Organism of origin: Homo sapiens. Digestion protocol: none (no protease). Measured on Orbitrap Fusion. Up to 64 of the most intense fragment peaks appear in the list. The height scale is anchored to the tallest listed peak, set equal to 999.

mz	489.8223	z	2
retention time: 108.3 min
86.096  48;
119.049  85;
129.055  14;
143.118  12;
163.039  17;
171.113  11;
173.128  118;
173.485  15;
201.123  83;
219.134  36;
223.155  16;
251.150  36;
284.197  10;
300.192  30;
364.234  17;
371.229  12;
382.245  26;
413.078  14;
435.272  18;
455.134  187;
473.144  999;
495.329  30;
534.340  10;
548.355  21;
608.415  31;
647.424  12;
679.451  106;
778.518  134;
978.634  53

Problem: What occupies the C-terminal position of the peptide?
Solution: Leucine or isoleucine, written L/I.

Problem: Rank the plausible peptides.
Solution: SLVAILHLL (confidence 99%)

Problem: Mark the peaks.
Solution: 382.245 is y3, 495.329 is y4, 608.415 is y5, 679.451 is y6, 778.518 is y7, 201.123 is b2, 300.192 is b3, 371.229 is b4, 364.234 is y3-H2O, 173.128 is a2, 978.634 is prec, 284.197 is int LVA, 435.272 is int AILH, 86.096 is imm. L/I

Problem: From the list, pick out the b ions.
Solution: b2, b3 and b4.